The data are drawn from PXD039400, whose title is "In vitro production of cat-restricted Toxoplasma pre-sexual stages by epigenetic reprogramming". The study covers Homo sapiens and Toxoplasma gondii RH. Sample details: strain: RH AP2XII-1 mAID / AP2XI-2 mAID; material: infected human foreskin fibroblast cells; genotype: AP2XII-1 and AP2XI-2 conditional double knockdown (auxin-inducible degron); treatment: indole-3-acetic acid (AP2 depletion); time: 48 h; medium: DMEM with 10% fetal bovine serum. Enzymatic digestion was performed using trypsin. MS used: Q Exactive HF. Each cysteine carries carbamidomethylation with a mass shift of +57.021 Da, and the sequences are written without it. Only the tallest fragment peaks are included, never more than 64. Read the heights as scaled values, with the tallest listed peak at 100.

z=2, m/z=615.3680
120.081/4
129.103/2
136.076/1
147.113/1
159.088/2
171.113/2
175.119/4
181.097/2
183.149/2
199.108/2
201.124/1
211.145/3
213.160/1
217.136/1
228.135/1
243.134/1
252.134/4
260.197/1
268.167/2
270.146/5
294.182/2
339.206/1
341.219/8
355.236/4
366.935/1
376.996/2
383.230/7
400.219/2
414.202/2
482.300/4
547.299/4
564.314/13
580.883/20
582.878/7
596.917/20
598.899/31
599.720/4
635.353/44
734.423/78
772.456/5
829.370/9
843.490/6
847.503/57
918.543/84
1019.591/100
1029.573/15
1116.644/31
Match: LPTALVAFLER, very strong
PTMs: none
Precursor mass error: +2.8 ppm
Matched intensity: 75%
Bond coverage: 8 of 10
Observed mass: 1228.721 Da
Order taken from the database: F8-E10
Fragment matches:
m/z 120.081: imm F
m/z 171.113: int VA
m/z 175.119: y1
m/z 181.097: int PT-H2O
m/z 183.149: a2
m/z 199.108: int PT
m/z 211.145: b2
m/z 213.160: int LV
m/z 243.134: int LE
m/z 252.134: int PTA-H2O
m/z 270.146: int PTA
m/z 294.182: b3-H2O
m/z 355.236: a4
m/z 383.230: b4
m/z 400.219: y3-NH3
m/z 482.300: int PTALV
m/z 564.314: y4
m/z 635.353: y5
m/z 734.423: y6
m/z 847.503: y7
m/z 918.543: y8
m/z 1019.591: y9
m/z 1116.644: y10